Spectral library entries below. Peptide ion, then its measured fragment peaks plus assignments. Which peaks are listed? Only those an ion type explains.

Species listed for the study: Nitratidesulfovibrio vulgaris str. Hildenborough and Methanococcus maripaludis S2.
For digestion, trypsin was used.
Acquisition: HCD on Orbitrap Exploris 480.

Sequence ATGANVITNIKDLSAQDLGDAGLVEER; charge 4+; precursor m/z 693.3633
101.071	9	imm. Q
145.098	14	a2
159.077	8	internal TG
173.093	15	b2
175.120	12	y1
201.124	9	internal LS
212.104	9	b3-H2O
215.140	6	internal IT
229.119	7	internal DL
244.093	15	internal QD
286.140	7	internal DLG
301.153	6	b4
304.163	17	y2
315.130	8	internal AQD
342.177	8	internal GANV
398.166	11	b5-NH3
402.162	9	internal SAQD
415.192	10	b5
433.205	31	y3
486.269	6	a6
496.252	10	b6-H2O
497.236	17	b6-NH3
514.264	29	b6
532.274	67	y4
609.336	6	b7-H2O
610.322	7	b7-NH3
627.349	14	b7
645.360	23	y5
702.380	100	y6
773.417	42	y7
847.945	8	b17-H2O++
856.946	31	b17++
888.445	30	y8
927.463	6	y9-H2O
945.468	97	y9
955.520	9	b10
1058.546	10	y10
1173.582	8	y11
1311.729	6	b13
Conf.: 99%

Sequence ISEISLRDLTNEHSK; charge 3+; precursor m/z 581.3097
102.055	2	imm. E
110.071	8	imm. H
129.102	1	y1-H2O
173.129	13	a2
183.114	3	b2-H2O
201.124	9	b2
217.083	2	internal SE
225.099	1	internal HS
234.146	5	y2
243.135	1	internal EI
244.094	3	internal NE
312.156	6	b3-H2O
330.166	3	b3
353.196	2	y3-H2O
371.204	6	y3
550.283	1	y9++
606.819	2	y10++
614.295	1	y5
641.334	2	y11-H2O++
641.828	2	y11-NH3++
650.337	18	y11++
697.872	3	y12-H2O++
706.880	25	y12++
715.340	2	y6
762.398	8	y13-H2O++
771.401	37	y13++
789.391	3	b14-H2O++
805.912	16	y14-H2O++
814.918	100	y14++
828.428	2	y7
943.460	1	y8
Conf.: 99%

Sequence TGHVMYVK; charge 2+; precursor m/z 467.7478
104.053	6	imm. M
110.072	25	imm. H
129.103	100	y1-H2O
130.087	34	y1-NH3
136.076	26	imm. Y
147.113	48	y1
159.078	3	b2
195.089	4	internal GH
209.140	4	internal HV-CO
237.135	4	internal HV
246.183	10	y2
295.113	4	internal MY
296.137	22	b3
367.214	3	a4
368.179	3	internal HVM
388.712	43	y6++
394.181	6	internal VMY
395.206	13	b4
409.247	8	y3
417.222	18	y7++
458.742	6	precursor-H2O++
526.246	16	b5
531.242	6	internal HVMY
540.288	15	y4
639.356	24	y5
661.315	7	a6
671.294	3	b6-H2O
689.310	24	b6
776.417	6	y6
788.379	6	b7
833.434	4	y7
Conf.: 99%

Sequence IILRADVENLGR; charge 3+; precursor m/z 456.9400
102.056	6	imm. E
175.120	4	y1
199.181	30	a2
227.177	6	b2
232.142	6	y2
345.227	7	y3
459.269	17	y4
515.277	4	y9++
562.813	5	y10-H2O++
563.307	14	y10-NH3++
569.342	5	b10++
571.292	2	y5-NH3
571.820	100	y10++
588.314	7	y5
619.849	7	y11-NH3++
628.362	66	y11++
682.429	14	b6
687.386	6	y6
781.501	6	b7
873.450	5	y8
910.535	3	b8
1024.588	2	b9
Conf.: 99%